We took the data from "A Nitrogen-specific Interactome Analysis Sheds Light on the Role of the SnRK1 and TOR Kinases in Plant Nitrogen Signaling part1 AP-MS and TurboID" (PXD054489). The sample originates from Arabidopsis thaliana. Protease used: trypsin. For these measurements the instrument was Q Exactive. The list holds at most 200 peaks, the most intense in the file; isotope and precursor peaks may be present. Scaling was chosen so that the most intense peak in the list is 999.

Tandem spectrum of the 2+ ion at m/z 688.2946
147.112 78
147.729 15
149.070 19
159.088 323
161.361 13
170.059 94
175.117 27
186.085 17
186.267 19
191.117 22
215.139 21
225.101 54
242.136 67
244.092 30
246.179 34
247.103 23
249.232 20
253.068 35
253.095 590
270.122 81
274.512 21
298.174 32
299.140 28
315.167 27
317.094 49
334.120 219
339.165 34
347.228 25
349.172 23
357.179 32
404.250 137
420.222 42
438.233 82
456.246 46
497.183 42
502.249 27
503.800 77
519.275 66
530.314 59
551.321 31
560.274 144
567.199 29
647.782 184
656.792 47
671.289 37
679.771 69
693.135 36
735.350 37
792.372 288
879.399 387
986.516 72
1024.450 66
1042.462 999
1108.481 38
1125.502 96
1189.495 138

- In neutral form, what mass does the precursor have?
  It comes to 1374.575 Da, via (m/z − 1.00728) × 2.

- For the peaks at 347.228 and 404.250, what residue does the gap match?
  Difference 57.022, in line with glycine (G) (residue mass 57.021).

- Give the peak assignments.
  y(1) 147.112, y(2) 246.179, y(3) 347.228, y(4) 404.250, y(5) 519.275, y(7) 735.350, y(8) 792.372, y(9) 879.399, y(10) 1042.462, y(11) 1189.495, b(2) 334.120, b(3) 497.183, y(5)-NH3 502.249, y(10)-H2O 1024.450, y(11)-CH4SO 1125.502, b(2)-CH4SO 270.122, precursor-NH3^2 679.771, immonium W 159.088

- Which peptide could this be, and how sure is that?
  WM[Oxidation]YSGSEDGTVK
Assignment confidence: 0.99
Runners-up: n/a

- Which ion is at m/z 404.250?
  The peak at m/z 404.250 is y(4): the last 4 residues (GTVK), charge 1+.